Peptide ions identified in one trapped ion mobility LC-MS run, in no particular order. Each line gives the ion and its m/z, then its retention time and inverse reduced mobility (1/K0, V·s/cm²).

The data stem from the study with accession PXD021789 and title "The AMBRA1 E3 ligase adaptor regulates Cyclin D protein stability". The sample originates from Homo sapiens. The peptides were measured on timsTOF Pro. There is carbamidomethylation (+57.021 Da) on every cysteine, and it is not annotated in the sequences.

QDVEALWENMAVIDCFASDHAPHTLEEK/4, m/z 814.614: 33.3 min, 1/K0 1.046
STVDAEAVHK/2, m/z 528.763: 0.5 min, 1/K0 0.865
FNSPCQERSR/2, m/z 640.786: 8.0 min, 1/K0 0.941
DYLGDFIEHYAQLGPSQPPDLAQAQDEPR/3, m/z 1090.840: 33.0 min, 1/K0 1.048
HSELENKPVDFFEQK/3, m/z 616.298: 27.7 min, 1/K0 0.891
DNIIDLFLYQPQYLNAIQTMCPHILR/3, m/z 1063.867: 41.5 min, 1/K0 1.082
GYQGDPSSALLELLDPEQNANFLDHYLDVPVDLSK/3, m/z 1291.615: 42.6 min, 1/K0 1.229
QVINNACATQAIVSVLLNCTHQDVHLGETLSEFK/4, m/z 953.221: 37.6 min, 1/K0 1.128
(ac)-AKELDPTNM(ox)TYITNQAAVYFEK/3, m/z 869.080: 27.6 min, 1/K0 0.975
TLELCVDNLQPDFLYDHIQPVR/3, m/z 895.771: 31.5 min, 1/K0 1.009
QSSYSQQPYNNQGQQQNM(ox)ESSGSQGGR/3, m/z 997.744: 7.1 min, 1/K0 0.981
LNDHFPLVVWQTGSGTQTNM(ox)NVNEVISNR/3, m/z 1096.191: 26.9 min, 1/K0 1.079
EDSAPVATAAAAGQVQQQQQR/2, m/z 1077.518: 12.8 min, 1/K0 1.205
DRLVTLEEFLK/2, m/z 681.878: 26.4 min, 1/K0 0.994
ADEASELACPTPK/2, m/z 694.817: 10.6 min, 1/K0 0.993
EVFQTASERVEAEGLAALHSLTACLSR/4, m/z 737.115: 36.6 min, 1/K0 0.995
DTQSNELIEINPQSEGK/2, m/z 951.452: 17.9 min, 1/K0 1.126
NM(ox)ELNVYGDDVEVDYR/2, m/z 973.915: 20.0 min, 1/K0 1.142
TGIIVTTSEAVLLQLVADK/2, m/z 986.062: 38.4 min, 1/K0 1.215
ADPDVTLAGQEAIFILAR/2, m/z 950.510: 33.3 min, 1/K0 1.167
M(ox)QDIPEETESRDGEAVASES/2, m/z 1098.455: 12.4 min, 1/K0 1.173
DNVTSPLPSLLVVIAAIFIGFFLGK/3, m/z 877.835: 47.8 min, 1/K0 1.127
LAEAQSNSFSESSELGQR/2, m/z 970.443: 14.2 min, 1/K0 1.133
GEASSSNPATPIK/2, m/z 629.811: 6.3 min, 1/K0 0.912
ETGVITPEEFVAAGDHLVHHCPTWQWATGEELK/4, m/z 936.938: 31.4 min, 1/K0 1.061
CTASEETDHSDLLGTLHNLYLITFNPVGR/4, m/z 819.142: 36.2 min, 1/K0 1.025
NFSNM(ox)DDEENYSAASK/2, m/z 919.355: 9.1 min, 1/K0 1.091
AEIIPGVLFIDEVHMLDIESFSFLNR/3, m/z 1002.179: 45.9 min, 1/K0 1.080